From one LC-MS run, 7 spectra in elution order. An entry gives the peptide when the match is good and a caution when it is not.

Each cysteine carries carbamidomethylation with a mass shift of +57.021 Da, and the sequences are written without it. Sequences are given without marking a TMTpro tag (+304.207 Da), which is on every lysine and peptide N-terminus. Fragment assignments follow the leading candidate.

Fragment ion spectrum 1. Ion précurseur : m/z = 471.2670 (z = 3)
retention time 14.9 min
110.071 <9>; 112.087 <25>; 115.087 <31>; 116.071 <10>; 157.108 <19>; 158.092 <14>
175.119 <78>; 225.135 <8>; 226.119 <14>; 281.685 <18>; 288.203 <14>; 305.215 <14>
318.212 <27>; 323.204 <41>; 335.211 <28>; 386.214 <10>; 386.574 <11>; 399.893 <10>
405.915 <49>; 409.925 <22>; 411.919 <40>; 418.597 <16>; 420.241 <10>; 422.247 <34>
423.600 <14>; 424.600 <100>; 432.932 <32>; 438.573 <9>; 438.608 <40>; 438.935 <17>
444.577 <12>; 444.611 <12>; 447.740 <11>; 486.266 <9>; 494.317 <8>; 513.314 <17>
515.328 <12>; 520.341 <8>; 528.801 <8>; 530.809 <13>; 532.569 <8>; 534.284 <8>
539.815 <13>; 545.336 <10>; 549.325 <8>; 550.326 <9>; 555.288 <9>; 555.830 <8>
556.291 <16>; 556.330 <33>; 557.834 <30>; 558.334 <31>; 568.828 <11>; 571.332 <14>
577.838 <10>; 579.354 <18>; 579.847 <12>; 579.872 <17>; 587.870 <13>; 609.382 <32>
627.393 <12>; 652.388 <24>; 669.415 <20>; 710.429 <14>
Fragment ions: 112.087 -> R-NH3 immonium, 157.108 -> y1-H2O, 158.092 -> y1-NH3, 175.119 -> y1, 281.685 -> b2 2+, 305.215 -> whole tag, 323.204 -> b3-H3PO4 2+, 335.211 -> y5 2+, 438.608 -> precursor-H3PO4 3+, 545.336 -> b2-NH3, 652.388 -> y5-NH3, 669.415 -> y5
Rank 1: TRT(ph)PLRQR - fairly high
Explained intensity: 26%
Organism: Homo sapiens
Measured neutral mass: 1410.779 Da

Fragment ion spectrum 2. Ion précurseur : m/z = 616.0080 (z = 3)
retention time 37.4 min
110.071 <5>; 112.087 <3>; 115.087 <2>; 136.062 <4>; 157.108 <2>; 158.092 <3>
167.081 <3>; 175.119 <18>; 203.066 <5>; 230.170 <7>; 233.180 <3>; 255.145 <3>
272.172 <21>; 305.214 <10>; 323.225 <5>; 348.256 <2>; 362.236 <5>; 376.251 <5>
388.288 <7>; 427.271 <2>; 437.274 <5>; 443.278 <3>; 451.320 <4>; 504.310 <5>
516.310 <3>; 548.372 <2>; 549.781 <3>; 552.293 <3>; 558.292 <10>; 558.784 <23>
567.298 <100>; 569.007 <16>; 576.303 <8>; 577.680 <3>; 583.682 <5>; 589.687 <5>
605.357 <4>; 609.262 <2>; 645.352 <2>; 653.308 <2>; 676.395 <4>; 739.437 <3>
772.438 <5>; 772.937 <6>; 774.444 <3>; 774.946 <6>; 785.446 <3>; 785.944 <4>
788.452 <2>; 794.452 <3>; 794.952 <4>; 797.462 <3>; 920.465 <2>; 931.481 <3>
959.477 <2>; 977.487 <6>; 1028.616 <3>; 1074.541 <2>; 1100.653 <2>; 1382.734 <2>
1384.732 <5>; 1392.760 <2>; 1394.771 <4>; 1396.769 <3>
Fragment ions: 112.087 -> R-NH3 immonium, 157.108 -> y1-H2O, 158.092 -> y1-NH3, 175.119 -> y1, 255.145 -> y2-NH3, 272.172 -> y2, 305.214 -> whole tag, 348.256 -> a1, 376.251 -> b1, 504.310 -> b2, 605.357 -> b3, 676.395 -> b4
Rank 1: AQTAPTKTS(ph)PR - medium; else AQTAPTKT(ph)SPR - very low; else AQTAPT(ph)KTSPR - very low
Positional isomers that this scan does not fully resolve.
Organism: Homo sapiens
Measured neutral mass: 1845.002 Da

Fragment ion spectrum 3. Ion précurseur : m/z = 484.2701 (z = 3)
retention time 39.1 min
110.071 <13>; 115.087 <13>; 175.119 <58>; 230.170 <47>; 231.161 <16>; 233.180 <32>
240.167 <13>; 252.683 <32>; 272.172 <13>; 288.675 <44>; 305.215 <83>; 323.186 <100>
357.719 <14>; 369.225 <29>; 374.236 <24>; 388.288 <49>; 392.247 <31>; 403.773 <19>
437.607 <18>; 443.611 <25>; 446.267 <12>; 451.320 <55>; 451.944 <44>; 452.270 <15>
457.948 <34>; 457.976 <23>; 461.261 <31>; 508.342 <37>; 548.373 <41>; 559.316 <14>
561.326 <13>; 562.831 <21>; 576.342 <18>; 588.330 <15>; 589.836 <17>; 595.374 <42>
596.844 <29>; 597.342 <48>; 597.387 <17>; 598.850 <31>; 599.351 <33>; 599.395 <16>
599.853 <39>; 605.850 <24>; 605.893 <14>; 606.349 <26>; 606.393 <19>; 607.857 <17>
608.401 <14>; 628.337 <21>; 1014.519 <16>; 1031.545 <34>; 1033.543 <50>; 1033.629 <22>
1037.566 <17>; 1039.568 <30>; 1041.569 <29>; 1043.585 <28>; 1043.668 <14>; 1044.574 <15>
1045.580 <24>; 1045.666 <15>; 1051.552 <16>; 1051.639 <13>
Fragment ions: 231.161 -> b1 2+, 288.675 -> b2 2+, 305.215 -> whole tag, 323.186 -> b3-H3PO4 2+, 451.320 -> y1, 508.342 -> y2, 559.316 -> b2-NH3, 576.342 -> b2, 595.374 -> y3
Rank 1: RDS(ph)LSGK - fairly high
Explained intensity: 23%
Organism: Homo sapiens
Measured neutral mass: 1449.788 Da

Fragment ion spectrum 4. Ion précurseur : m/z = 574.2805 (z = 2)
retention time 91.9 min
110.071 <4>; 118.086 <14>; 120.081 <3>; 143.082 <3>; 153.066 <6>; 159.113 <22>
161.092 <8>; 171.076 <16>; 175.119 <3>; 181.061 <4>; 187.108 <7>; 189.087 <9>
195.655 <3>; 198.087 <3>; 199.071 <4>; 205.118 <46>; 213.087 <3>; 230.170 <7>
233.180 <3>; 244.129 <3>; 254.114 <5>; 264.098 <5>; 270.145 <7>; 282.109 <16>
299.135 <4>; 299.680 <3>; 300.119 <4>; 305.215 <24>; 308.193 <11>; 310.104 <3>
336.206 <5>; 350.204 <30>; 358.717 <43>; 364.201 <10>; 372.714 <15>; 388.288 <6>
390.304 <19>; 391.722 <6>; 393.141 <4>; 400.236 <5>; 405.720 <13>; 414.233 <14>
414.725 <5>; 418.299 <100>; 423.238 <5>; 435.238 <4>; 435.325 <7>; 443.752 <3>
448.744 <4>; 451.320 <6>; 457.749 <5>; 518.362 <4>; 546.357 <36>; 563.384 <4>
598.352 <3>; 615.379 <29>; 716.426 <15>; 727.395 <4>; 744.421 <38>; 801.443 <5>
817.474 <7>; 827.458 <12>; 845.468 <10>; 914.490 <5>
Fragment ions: 118.086 -> y1, 161.092 -> internal TS-CO, 171.076 -> internal TS-H2O, 187.108 -> y2-H2O, 189.087 -> internal TS, 205.118 -> y2, 305.215 -> whole tag, 390.304 -> a1, 418.299 -> b1, 518.362 -> a2, 546.357 -> b2, 615.379 -> b3-H3PO4, 744.421 -> b4-H3PO4, 845.468 -> b5-H3PO4
Rank 1: LQS(ph)ETSV - high
Explained intensity: 49%
Measured neutral mass: 1146.546 Da

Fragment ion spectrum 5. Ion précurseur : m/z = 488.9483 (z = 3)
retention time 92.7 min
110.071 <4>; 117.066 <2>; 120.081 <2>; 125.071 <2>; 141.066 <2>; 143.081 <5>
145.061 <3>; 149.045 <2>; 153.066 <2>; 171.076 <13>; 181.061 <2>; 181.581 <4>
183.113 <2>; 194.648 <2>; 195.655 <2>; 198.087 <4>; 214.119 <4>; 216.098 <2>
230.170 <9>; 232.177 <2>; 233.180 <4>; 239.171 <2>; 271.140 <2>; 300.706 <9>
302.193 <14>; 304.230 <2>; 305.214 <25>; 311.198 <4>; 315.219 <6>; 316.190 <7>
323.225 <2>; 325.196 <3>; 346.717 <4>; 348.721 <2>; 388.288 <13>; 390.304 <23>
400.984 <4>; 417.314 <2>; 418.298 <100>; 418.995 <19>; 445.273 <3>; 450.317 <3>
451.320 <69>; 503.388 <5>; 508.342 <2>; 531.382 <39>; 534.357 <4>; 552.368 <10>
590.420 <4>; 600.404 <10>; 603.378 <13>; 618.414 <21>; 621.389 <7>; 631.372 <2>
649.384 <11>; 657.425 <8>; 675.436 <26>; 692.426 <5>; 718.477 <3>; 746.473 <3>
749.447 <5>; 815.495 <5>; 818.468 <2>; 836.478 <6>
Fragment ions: 117.066 -> internal SG-CO, 145.061 -> internal SG, 198.087 -> internal SGA-H2O, 216.098 -> internal SGA, 305.214 -> whole tag, 311.198 -> y3-H3PO4 2+, 346.717 -> y4-H3PO4 2+, 390.304 -> a1, 418.298 -> b1, 451.320 -> y1, 503.388 -> a2, 531.382 -> b2, 534.357 -> y2-H2O, 552.368 -> y2, 590.420 -> a3, 600.404 -> b3-H2O, 618.414 -> b3, 621.389 -> y3-H3PO4, 657.425 -> b4-H2O, 675.436 -> b4, 692.426 -> y4-H3PO4, 718.477 -> a5, 746.473 -> b5, 749.447 -> y5-H3PO4, 815.495 -> b6-H3PO4, 836.478 -> y6-H3PO4
Rank 1: LLSGAS(ph)TK - high
Explained intensity: 68%
Organism: Homo sapiens
Measured neutral mass: 1463.823 Da

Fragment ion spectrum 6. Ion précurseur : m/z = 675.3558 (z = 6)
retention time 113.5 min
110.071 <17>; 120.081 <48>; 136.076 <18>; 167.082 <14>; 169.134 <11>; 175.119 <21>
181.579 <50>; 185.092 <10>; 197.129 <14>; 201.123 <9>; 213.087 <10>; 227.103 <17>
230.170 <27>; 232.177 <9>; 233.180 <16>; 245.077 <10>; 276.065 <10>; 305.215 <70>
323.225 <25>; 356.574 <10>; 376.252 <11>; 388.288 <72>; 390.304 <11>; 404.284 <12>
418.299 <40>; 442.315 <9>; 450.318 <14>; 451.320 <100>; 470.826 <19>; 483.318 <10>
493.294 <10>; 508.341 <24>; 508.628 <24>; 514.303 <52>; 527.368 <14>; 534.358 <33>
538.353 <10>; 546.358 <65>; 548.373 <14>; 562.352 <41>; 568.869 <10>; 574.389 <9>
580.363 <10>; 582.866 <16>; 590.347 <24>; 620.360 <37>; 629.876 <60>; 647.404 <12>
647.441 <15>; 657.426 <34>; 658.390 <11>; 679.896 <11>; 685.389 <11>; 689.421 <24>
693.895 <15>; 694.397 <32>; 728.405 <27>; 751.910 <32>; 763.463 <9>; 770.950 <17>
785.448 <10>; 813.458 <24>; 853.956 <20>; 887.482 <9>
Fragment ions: 120.081 -> F immonium, 305.215 -> whole tag, 356.574 -> y4 3+, 390.304 -> a1, 418.299 -> b1, 442.315 -> y2 2+, 451.320 -> y1, 534.358 -> y4 2+, 546.358 -> b2, 568.869 -> y5-H3PO4 2+, 689.421 -> y8-H3PO4 2+, 887.482 -> b5
Rank 1: IQPEDM(ox)FVCDINEKDISGPS(ph)PSKK - medium; else IQPEDM(ox)FVCDINEKDIS(ph)GPSPSKK - very low
Positional isomers that this scan does not fully resolve.
Organism: Homo sapiens
Measured neutral mass: 4046.091 Da

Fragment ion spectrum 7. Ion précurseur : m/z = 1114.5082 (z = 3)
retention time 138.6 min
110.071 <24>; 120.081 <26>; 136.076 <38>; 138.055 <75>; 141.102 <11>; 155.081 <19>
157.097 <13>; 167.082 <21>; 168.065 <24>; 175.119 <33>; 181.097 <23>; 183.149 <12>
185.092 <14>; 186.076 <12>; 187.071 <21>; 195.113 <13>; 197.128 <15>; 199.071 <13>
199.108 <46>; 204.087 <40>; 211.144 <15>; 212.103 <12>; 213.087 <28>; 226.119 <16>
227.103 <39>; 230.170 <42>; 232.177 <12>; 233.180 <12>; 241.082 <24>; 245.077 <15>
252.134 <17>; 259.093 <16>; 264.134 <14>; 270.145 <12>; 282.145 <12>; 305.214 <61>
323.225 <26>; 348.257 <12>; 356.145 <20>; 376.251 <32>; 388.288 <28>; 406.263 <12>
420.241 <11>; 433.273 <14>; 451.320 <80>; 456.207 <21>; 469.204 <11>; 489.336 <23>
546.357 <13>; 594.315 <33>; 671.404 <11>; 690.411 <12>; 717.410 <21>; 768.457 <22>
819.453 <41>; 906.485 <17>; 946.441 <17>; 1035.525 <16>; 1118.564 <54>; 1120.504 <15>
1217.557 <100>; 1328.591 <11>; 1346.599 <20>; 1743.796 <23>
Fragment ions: 120.081 -> F immonium, 175.119 -> y1, 252.134 -> internal PTA-H2O, 264.134 -> internal PPS-H2O, 270.145 -> internal PTA, 282.145 -> internal PPS, 305.214 -> whole tag, 348.257 -> a1, 376.251 -> b1, 489.336 -> b2, 546.357 -> b3, 690.411 -> b5, 819.453 -> b6, 906.485 -> b7, 946.441 -> y8, 1035.525 -> b8, 1118.564 -> b9-H3PO4, 1120.504 -> y10, 1217.557 -> y11, 1328.591 -> y12-H2O, 1346.599 -> y12, 1743.796 -> y16
Rank 1: AIGSGESET(ph)PPSTPTAQEPSSSGGFEFFR - fairly high; else AIGSGESETPPST(ph)PTAQEPSSSGGFEFFR - very low
Positional isomers that this scan does not fully resolve.
Explained intensity: 37%
Organism: Homo sapiens
Measured neutral mass: 3340.503 Da

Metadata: In terms of species, the sample is from Homo sapiens. Sample conditions: material: cortical organoids. Proteins were digested with trypsin. Fragmentation by HCD; spectra measured on Orbitrap Fusion Lumos.